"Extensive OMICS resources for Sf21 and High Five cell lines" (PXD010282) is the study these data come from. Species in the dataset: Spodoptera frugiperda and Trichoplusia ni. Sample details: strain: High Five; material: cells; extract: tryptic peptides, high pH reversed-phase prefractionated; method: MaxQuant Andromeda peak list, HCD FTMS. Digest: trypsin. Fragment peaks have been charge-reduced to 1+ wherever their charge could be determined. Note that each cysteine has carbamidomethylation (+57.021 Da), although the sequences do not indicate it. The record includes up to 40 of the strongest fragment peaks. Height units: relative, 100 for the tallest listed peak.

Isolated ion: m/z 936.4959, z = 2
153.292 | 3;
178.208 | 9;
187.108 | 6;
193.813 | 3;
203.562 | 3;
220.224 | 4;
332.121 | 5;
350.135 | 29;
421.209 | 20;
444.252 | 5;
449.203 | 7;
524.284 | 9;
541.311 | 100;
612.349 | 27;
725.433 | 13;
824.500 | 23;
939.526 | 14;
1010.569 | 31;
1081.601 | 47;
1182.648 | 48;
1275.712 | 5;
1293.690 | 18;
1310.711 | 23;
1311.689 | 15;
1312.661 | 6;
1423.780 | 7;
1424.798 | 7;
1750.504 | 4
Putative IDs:
  FSDVLQTAADVLAPPATR (confidence 99%)
Modified residues: none | Calculated mass: 1870.9789 Da | Intensity explained: 86% | Bonds covered: 12 of 17 | Protein match: Protein FAM160B1-like isoform X1 (LOC113499446, A0A7E5W4Y4) | Taxon: Trichoplusia ni | Residues the ladder does not order: F1-D3, P15-R18
Peak assignments: y5 = 541.311, y12 = 1182.648, y11 = 1081.601, y10 = 1010.569, b3 = 350.135, y6 = 612.349, y13 = 1310.711, y8 = 824.500, a4 = 421.209, y13-17 = 1293.690, y9 = 939.526, y7 = 725.433, y5-17 = 524.284, b4 = 449.203, y14 = 1423.780, y4 = 444.252, b3-18 = 332.121